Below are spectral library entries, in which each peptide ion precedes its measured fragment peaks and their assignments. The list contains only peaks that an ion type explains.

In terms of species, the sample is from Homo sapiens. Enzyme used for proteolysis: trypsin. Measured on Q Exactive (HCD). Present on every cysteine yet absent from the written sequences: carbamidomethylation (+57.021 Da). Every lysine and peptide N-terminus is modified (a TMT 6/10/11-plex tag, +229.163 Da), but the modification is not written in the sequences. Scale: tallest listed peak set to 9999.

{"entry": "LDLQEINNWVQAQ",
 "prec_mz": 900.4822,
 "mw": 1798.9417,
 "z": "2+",
 "mass": [828.469, 230.171, 159.092, 1169.642, 941.554, 699.426, 147.077, 458.283, 1055.598, 571.369, 218.114, 328.162, 228.135, 800.476, 101.072, 102.056, 200.103, 343.255, 1152.612, 229.094, 1027.597, 1141.644, 1355.720],
 "y": [9999, 7592, 6962, 5297, 4162, 4094, 3962, 3584, 2961, 2225, 2192, 2103, 1659, 1628, 1564, 1532, 1402, 1341, 1002, 980, 913, 898, 842],
 "ann": ["b5", "intact tag", "imm W", "b8", "b6", "b4", "y1", "b2", "b7", "b3", "y2", "y3-H2O", "internal-IN", "a5", "imm Q", "imm E", "y2-H2O", "b1", "b8-NH3", "internal-NN", "a7", "a8", "b9"]}
Reliability: 0.99

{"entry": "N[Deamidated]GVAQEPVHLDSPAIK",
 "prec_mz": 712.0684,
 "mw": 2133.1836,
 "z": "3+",
 "mass": [230.170, 110.071, 829.423, 657.449, 376.276, 1025.546, 859.509, 345.197, 700.381, 972.597, 572.326, 997.551, 581.807, 489.363, 501.285],
 "y": [9999, 8870, 5069, 4504, 4109, 3997, 3350, 2880, 2482, 1941, 1784, 1475, 1452, 1361, 1267],
 "ann": ["intact tag", "imm H", "b6", "y4", "y1", "b8", "y6", "b1", "b5", "y7", "b4", "a8", "b9 2+", "y2", "b3"]}
Reliability: 0.99

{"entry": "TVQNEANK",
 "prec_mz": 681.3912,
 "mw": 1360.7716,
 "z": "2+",
 "mass": [230.170, 672.880, 430.289, 331.217, 672.387, 561.359, 801.427, 1031.568, 932.495, 558.345, 376.277, 804.440, 490.319, 303.224, 915.483, 402.295, 986.505, 773.439, 872.458, 690.403, 412.276],
 "y": [9999, 5571, 5433, 5355, 4525, 4057, 3420, 2973, 2837, 2542, 2476, 2423, 2331, 2144, 2128, 1969, 1262, 978, 945, 902, 714],
 "ann": ["intact tag", "prec-NH3 2+", "b2", "b1", "b4", "y3", "b5", "y7", "y6", "b3", "y1", "y5", "y2", "a1", "y6-NH3", "a2", "b7", "a5", "b6", "y4", "b2-H2O"]}
Reliability: 0.99

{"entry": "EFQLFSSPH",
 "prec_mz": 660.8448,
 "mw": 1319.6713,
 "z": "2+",
 "mass": [156.077, 634.341, 235.120, 253.130, 747.425, 110.072, 120.081, 230.171, 894.492, 359.214, 506.282, 981.529, 719.432, 606.348, 963.518, 1050.552, 866.499, 331.219, 1040.567, 1051.540, 1068.553, 478.284, 953.527],
 "y": [9999, 8617, 6640, 6401, 6225, 5976, 5722, 4502, 2668, 2534, 2204, 1634, 1582, 1411, 1351, 1044, 937, 811, 723, 696, 648, 626, 551],
 "ann": ["y1", "b3", "y2-H2O", "y2", "b4", "imm H", "imm F", "intact tag", "b5", "b1", "b2", "b6", "a4", "a3", "b6-H2O", "b7-H2O", "a5", "a1", "a7", "b7-NH3", "b7", "a2", "a6"]}
Reliability: 0.99

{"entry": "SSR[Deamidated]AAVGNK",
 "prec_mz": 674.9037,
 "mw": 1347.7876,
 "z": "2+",
 "mass": [230.171, 666.389, 547.343, 788.485, 632.356, 646.410, 717.447, 703.394, 376.277, 317.204, 802.457, 561.321, 686.367, 665.897, 604.364, 289.207, 490.324, 404.236],
 "y": [9999, 8339, 5125, 2650, 2610, 2394, 2382, 2336, 2094, 1483, 1483, 1454, 742, 719, 694, 541, 491, 445],
 "ann": ["intact tag", "prec-NH3 2+", "y3", "y6", "b4", "y4", "y5", "b5", "y1", "b1", "b6", "b3", "b5-NH3", "prec-H2O 2+", "a4", "a1", "y2", "b2"]}
Reliability: 0.90